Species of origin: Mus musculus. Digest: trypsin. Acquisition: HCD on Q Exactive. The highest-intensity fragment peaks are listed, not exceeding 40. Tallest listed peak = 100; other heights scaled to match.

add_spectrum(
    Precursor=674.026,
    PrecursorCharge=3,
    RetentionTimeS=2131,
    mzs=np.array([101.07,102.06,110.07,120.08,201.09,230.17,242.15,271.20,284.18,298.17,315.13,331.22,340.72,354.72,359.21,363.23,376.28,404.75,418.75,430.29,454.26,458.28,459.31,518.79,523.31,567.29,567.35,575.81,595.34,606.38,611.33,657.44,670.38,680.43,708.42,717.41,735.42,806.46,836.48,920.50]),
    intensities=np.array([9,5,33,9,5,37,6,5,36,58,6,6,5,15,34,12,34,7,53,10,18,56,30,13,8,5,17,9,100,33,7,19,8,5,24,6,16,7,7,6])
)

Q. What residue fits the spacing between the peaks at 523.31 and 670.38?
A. The gap amounts to 147.07; the matching residue is phenylalanine (F) at residue mass 147.07.

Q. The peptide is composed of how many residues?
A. The peptide has 13 residues.

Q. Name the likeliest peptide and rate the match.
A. (+229.16)-EVHIQAENAEFM(+15.99)K(+229.16)
ID confidence: high
Also possible: n/a

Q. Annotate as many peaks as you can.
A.
376.28  y1
523.31  y2
670.38  y3
359.21  b1
458.28  b2
595.34  b3
298.17  b3 2+
708.42  b4
354.72  b4 2+
836.48  b5
418.75  b5 2+
454.26  b6 2+
518.79  b7 2+
575.81  b8 2+
611.33  b9 2+
459.31  y2-CH4SO
606.38  y3-CH4SO
735.42  y4-CH4SO
806.46  y5-CH4SO
920.50  y6-CH4SO
567.29  b8-NH3 2+
331.22  a1
430.29  a2
567.35  a3
680.43  a4
201.09  int. AE
242.15  int. IQ
315.13  int. AEN
101.07  immonium Q
102.06  immonium E
110.07  immonium H
120.08  immonium F
230.17  tag ion

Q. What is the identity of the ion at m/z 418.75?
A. The ion b5 2+ accounts for m/z 418.75: the first 5 residues (EVHIQ), charge 2+.